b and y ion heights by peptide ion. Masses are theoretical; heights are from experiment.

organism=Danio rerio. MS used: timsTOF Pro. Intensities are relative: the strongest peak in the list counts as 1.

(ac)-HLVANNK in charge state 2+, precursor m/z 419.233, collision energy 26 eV
691.3522|0.42 = b6
658.3882|0.49 = y6
545.3042|0.40 = y5
463.2664|1.00 = b4
446.2358|0.86 = y4
375.1987|0.81 = y3
261.1557|0.98 = y2

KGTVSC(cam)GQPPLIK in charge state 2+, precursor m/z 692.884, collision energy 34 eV
1238.6561|0.18 = b12
1199.6453|0.16 = y11
1125.5721|0.12 = b11
1098.5975|0.16 = y10
1012.4880|0.09 = b10
999.5292|0.22 = y9
915.4353|0.22 = b9
912.4971|0.20 = y8
818.3825|0.85 = b8
752.4665|0.12 = y7
690.3239|0.05 = b7
633.3025|0.14 = b6
567.3865|1.00 = y5
473.2718|0.16 = b5
470.3337|0.34 = y4
386.2398|0.19 = b4
373.2809|0.38 = y3
287.1714|0.17 = b3
260.1969|0.40 = y2

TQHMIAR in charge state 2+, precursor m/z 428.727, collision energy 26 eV
755.3981|0.04 = y6
682.3341|0.01 = b6
627.3395|0.96 = y5
611.2970|0.04 = b5
498.2129|0.08 = b4
490.2806|1.00 = y4
367.1725|0.16 = b3
359.2401|0.27 = y3
246.1561|0.07 = y2
230.1135|0.05 = b2
175.1190|0.09 = y1

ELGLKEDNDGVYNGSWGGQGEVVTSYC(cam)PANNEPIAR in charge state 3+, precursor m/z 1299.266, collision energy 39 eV
1153.0370|1.00 = y21^2+
1031.4866|0.19 = y19^2+
1014.4738|0.45 = b9
1010.4557|0.98 = b19^2+
981.5112|0.85 = y9
938.9465|0.49 = y17^2+
813.4213|0.19 = y7
785.4039|0.53 = b7
746.8461|0.43 = y13^2+
699.3784|0.40 = y6
456.2929|0.87 = y4
413.2395|0.30 = b4
246.1561|0.72 = y2

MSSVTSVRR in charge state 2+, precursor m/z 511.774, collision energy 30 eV
891.5007|0.47 = y8
848.4294|0.22 = b8
804.4686|0.46 = y7
717.4366|0.17 = y6
692.3284|0.04 = b7
618.3682|1.00 = y5
593.2599|0.07 = b6
517.3205|0.36 = y4
506.2279|0.05 = b5
430.2885|0.33 = y3
405.1802|0.12 = b4
331.2201|0.12 = y2
306.1118|0.26 = b3
219.0798|0.07 = b2
175.1190|0.07 = y1

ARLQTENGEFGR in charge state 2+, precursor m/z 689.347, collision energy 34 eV
1150.5487|0.12 = y10
1146.5538|0.41 = b10
1037.4647|0.75 = y9
999.4854|0.95 = b9
909.4061|0.56 = y8
813.4213|0.42 = b7
808.3584|0.12 = y7
699.3784|0.74 = b6
679.3158|0.29 = y6
570.3358|0.15 = b5
565.2729|0.27 = y5
469.2881|0.47 = b4
379.2088|1.00 = y3
341.2296|0.64 = b3

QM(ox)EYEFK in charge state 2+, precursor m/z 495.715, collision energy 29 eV
862.3651|0.54 = y6
715.3297|0.24 = y5
697.2498|0.11 = b5
586.2872|0.42 = y4
568.2072|0.30 = b4
423.2238|0.82 = y3
405.1439|0.58 = b3
294.1812|1.00 = y2

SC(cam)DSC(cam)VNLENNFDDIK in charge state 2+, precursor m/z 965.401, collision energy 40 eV
1221.5746|0.63 = y10
1107.5317|0.36 = y9
1065.3976|0.90 = b9
994.4476|0.24 = y8
936.3550|0.54 = b8
865.4050|0.80 = y7
823.2709|0.85 = b7
751.3621|0.19 = y6
709.2280|0.97 = b6
637.3192|0.39 = y5
610.1595|0.44 = b5
490.2508|1.00 = y4
450.1289|0.68 = b4
375.2238|0.36 = y3
363.0969|0.81 = b3
260.1969|0.66 = y2